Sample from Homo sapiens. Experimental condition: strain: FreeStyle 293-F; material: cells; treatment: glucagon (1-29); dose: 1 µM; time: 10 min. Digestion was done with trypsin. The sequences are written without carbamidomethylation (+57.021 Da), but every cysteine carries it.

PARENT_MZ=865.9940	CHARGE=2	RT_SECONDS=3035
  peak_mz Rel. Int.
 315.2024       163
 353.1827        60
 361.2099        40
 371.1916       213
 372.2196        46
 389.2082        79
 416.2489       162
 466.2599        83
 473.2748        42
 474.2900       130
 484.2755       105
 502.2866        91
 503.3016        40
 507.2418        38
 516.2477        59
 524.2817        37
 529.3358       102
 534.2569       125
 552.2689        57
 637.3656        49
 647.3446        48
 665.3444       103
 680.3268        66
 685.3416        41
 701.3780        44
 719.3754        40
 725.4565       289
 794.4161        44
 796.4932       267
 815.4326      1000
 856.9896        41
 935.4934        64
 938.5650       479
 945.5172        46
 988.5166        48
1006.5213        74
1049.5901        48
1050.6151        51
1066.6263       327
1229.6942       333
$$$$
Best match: ISSTLYQAAAPVLTPAK
Confidence: 0.99
Modified residues: none | Monoisotopic mass: 1729.9614 Da | Mass error: +6.9 ppm | Bonds covered: 9 of 16 | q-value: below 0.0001 | Source protein: Dolichyl-diphosphooligosaccharide--protein glycosyltransferase subunit KCP2 (KRTCAP2, Q8N6L1) | Protein's organism: Homo sapiens | Stretches of unproven order: I1-T4, P11-V12, P15-K17
Peak annotations:
m/z 315.20: y3
m/z 361.21: a4
m/z 371.19: b4-18
m/z 389.21: b4
m/z 416.25: y4
m/z 474.29: a5
m/z 484.28: b5-18
m/z 502.29: b5
m/z 529.34: y5
m/z 647.34: b6-18
m/z 665.34: b6
m/z 725.46: y7
m/z 796.49: y8
m/z 856.99: prec-18(2+)
m/z 935.49: b9
m/z 938.57: y10
m/z 988.52: b10-18
m/z 1006.52: b10
m/z 1049.59: y11-17
m/z 1066.63: y11
m/z 1229.69: y12